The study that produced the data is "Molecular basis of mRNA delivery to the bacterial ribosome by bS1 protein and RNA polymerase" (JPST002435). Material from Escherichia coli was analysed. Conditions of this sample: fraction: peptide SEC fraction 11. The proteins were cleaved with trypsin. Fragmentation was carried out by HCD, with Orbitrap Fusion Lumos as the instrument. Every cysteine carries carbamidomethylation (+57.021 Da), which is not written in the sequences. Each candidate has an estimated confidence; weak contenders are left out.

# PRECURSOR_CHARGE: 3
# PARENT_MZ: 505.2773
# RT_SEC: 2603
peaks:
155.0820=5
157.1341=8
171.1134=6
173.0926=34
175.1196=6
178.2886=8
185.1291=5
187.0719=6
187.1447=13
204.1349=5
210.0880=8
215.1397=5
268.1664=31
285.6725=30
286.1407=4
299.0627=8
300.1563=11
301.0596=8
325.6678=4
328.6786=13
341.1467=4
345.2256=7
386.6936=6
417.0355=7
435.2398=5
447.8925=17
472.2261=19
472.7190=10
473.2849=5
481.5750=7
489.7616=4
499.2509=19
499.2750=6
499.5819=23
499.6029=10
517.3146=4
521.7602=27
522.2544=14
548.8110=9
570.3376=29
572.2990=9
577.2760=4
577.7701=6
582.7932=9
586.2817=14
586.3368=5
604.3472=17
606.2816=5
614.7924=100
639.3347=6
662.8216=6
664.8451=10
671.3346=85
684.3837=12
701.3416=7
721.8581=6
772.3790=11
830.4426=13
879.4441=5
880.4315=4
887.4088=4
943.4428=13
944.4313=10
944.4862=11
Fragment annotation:
175.1196: y1 +R
345.2256: y3 +GI
473.2849: y4 +Q
570.3376: y5 +P
285.6725: y5++
684.3837: y6 +N
517.3146: b5
604.3472: b6 +S
830.4426: b8 +PE
944.4862: b9 +N
586.3368: b6-H2O
499.2750: p-H2O+++
499.6029: p-NH3+++
341.1467: internal PEN
Putative IDs:
1. KGFLASPENPQGIR: almost certain, 99%
Modified residues: none; Intensity explained: 19%; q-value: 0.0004; Source protein: Biotin sulfoxide reductase (bisC, P20099); Taxon: Escherichia coli; Neutral mass: 1512.810 Da
Probable second peptide in the scan: ATLGEVGNAEHM(+15.99)LR, charge 3, m/z 505.25; its peaks: b2 173.0926, y3 435.2398, y4 572.2990, y5 701.3416, y6 772.3790, y8 943.4428